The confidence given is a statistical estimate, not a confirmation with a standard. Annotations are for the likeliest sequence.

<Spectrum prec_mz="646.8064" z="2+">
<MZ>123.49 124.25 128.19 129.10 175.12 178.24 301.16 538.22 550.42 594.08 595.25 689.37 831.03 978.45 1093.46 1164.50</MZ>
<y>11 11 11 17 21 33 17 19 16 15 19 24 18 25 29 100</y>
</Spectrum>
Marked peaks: {"175.12": "y1 +R", "689.37": "y5", "978.45": "y7 +C(cam)E", "1093.46": "y8 +D", "1164.50": "y9 +A"}
Likeliest peptide: KADC(cam)ETYLHR - 0.99
Theoretical neutral mass: 1291.5979 Da
Error: +0.3 ppm
Intensity explained: 51%
Cleavages seen: 5 of 9
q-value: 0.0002

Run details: Organisms in this study: Spodoptera frugiperda and Trichoplusia ni. The proteins had been digested by trypsin. Multiply charged fragments may be listed at their singly charged m/z, since the data were charge-deconvoluted.